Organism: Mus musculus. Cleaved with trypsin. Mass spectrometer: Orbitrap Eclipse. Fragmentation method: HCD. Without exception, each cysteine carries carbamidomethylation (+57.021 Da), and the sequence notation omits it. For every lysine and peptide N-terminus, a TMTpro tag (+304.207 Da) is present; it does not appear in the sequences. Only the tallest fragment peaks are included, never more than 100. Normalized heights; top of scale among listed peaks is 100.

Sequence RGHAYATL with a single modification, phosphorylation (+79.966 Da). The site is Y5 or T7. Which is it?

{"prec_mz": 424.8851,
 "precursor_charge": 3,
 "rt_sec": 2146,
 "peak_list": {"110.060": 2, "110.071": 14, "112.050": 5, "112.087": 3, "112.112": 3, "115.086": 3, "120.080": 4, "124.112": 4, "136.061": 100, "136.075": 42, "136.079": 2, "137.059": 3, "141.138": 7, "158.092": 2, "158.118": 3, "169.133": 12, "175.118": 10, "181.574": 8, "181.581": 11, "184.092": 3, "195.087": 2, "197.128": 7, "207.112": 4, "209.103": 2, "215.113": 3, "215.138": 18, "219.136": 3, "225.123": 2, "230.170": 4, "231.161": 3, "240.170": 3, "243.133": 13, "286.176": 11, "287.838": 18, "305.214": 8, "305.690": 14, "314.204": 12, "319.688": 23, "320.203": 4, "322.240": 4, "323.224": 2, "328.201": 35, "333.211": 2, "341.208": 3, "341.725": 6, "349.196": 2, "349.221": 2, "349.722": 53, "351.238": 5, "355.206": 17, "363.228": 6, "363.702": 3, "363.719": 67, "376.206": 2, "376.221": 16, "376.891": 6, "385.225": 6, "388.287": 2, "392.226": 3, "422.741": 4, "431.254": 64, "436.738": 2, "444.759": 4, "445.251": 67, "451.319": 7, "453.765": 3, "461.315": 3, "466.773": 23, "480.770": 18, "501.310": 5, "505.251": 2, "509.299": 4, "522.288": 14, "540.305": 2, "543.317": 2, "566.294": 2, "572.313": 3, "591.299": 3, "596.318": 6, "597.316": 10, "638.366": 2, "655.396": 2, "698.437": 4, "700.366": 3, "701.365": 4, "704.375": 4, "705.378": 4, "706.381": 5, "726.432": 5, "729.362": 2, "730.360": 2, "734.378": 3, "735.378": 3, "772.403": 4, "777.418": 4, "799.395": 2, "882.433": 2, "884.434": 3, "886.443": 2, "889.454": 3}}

Site = T7; peptide = RGHAYAT[Phospho]L. Looking at b5(2+) at 445.251 and b6(2+) at 480.770, the match is with T7, not with Y5.

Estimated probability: 99%
Matched peaks: 363.719 = b4(2+), 445.251 = b5(2+), 136.075 = Y immonium, 328.201 = b3(2+), 319.688 = b3-NH3(2+), 480.770 = b6(2+), 215.138 = y2-H3PO4, 355.206 = b4-NH3(2+), 110.071 = H immonium, 522.288 = b7-H3PO4(2+), 286.176 = y3-H3PO4, 305.214 = intact tag, 726.432 = b4, 501.310 = b2-NH3, 698.437 = a4, 112.087 = R-NH3 immonium, 231.161 = b1(2+), 392.226 = precursor-H3PO4(3+), 461.315 = b1, 655.396 = b3, 436.738 = b5-NH3(2+), 638.366 = b3-NH3